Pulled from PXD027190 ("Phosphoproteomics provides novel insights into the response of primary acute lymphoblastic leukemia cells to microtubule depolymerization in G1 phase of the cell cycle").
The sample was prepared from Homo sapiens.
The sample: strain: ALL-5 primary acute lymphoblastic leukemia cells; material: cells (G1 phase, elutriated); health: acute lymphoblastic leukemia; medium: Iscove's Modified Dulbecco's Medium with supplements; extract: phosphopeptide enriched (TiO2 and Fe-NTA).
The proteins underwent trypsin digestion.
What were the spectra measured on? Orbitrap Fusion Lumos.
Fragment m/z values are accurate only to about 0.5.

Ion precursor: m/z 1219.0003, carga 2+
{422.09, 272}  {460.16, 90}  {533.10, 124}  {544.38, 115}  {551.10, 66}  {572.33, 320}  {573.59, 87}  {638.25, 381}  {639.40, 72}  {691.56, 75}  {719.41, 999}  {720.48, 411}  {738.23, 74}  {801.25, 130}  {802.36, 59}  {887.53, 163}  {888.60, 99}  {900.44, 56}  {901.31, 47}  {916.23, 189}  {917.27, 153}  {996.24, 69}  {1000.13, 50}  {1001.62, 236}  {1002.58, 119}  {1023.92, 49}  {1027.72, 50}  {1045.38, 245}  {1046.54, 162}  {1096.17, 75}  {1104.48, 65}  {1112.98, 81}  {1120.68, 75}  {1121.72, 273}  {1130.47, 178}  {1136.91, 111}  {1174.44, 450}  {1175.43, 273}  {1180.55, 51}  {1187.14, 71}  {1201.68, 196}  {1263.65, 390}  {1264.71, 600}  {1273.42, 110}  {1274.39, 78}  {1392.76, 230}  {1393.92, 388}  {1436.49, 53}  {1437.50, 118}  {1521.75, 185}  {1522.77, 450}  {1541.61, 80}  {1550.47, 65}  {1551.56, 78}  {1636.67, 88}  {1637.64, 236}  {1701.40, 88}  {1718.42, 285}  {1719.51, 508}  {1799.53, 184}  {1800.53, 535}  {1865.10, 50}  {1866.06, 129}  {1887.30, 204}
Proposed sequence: [+229.1629]-VGWFPANYVEEDYSEY[+79.9663]C[+57.0215] (near certain, 99%)
Chemical formula: C106[13C]4H147N21[15N]O37PS | Intensity explained: 54% | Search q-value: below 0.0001 | Taxon: Homo sapiens | Neutral mass: 2435.986 Da
Annotation:
{422.09, 272}(y2)  {460.16, 90}(?)  {533.10, 124}(y3-18)  {544.38, 115}(a3)  {551.10, 66}(y3)  {572.33, 320}(b3)  {573.59, 87}(?)  {638.25, 381}(y4)  {639.40, 72}(y4+i)  {691.56, 75}(a4)  {719.41, 999}(b4)  {720.48, 411}(b4+i)  {738.23, 74}(?)  {801.25, 130}(y5)  {802.36, 59}(y5+i)  {887.53, 163}(b6)  {888.60, 99}(b6+i)  {900.44, 56}(?)  {901.31, 47}(?)  {916.23, 189}(y6)  {917.27, 153}(?)  {996.24, 69}(?)  {1000.13, 50}(?)  {1001.62, 236}(b7)  {1002.58, 119}(b7+i)  {1023.92, 49}(?)  {1027.72, 50}(?)  {1045.38, 245}(y7)  {1046.54, 162}(y7+i)  {1096.17, 75}(?)  {1104.48, 65}(?)  {1112.98, 81}(?)  {1120.68, 75}(?)  {1121.72, 273}(?)  {1130.47, 178}(?)  {1136.91, 111}(?)  {1174.44, 450}(y8)  {1175.43, 273}(y8+i)  {1180.55, 51}(?)  {1187.14, 71}(?)  {1201.68, 196}(?)  {1263.65, 390}(b9)  {1264.71, 600}(?)  {1273.42, 110}(y9)  {1274.39, 78}(y9+i)  {1392.76, 230}(b10)  {1393.92, 388}(?)  {1436.49, 53}(y10)  {1437.50, 118}(?)  {1521.75, 185}(b11)  {1522.77, 450}(?)  {1541.61, 80}(?)  {1550.47, 65}(y11)  {1551.56, 78}(?)  {1636.67, 88}(b12)  {1637.64, 236}(?)  {1701.40, 88}(?)  {1718.42, 285}(y13)  {1719.51, 508}(?)  {1799.53, 184}(?)  {1800.53, 535}(?)  {1865.10, 50}(?)  {1866.06, 129}(?)  {1887.30, 204}(?)